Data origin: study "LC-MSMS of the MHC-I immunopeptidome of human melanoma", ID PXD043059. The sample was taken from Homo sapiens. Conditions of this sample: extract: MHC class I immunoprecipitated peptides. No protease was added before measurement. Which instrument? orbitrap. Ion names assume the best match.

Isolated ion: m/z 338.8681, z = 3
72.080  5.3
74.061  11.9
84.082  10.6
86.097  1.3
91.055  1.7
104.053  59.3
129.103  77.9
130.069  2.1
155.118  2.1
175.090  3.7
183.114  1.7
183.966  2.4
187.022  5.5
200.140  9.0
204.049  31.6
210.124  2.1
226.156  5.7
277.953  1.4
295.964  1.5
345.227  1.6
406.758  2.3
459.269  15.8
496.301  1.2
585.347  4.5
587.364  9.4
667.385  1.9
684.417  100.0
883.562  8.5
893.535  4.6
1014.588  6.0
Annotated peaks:
mz,ion
345.227,y3 +RAV
459.269,y4 +N
587.364,y5 +K
684.417,y6 +P
406.758,y7^2 +K
667.385,y6-NH3
175.090,a2
1014.588,p
200.140,internal AK
226.156,internal KP
496.301,internal PKNR
72.080,immonium V
84.082,immonium K-NH3
104.053,immonium M
Shortlist: {"MAKPKNRAV": "99%"}
Modifications: none
Chemical formula: C43H79N15O11S
Calculated monoisotopic mass: 1013.5804 Da
Mass error: +2.0 ppm
Intensity explained: 59%
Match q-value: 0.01
Protein match: Armadillo repeat-containing X-linked protein 2 (ARMCX2, Q7L311)
Location: 38-46
Organism: Homo sapiens
Stretches of unproven order: M1-A2, R7-V9